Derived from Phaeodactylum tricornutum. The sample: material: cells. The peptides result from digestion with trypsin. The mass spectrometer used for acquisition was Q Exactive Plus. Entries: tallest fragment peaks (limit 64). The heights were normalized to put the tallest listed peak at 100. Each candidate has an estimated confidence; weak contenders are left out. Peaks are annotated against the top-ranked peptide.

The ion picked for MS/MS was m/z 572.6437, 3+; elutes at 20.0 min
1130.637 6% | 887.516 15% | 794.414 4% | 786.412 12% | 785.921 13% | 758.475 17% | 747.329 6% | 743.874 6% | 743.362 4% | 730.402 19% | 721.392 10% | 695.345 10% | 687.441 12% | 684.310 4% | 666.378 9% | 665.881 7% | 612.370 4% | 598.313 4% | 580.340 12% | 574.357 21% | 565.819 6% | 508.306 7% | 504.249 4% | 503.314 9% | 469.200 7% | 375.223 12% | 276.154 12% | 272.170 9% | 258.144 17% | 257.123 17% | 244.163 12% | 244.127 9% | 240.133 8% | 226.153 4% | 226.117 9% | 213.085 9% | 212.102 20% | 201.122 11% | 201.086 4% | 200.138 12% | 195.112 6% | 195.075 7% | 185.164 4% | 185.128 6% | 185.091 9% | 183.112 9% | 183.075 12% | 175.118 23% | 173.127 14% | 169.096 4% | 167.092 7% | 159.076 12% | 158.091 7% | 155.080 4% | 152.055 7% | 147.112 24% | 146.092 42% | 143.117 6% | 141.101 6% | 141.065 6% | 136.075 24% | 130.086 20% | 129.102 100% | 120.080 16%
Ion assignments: 129.102 y1-H2O, 147.112 y1, 574.357 y5, 130.086 y1-NH3, 730.402 y13++, 257.123 b2, 258.144 y2-H2O, 758.475 y7, 887.516 y8, 785.921 y14-NH3++, 375.223 y3, 276.154 y2, 687.441 y6, 721.392 y13-H2O++, 666.378 y12++ iso1, 503.314 y4, 665.881 y12++, 469.200 b4-H2O, 508.306 y9++, 1130.637 y10, 565.819 y10++
Candidate: (+57.02)-AQETVDKEAIAKVEK (confidence 70%)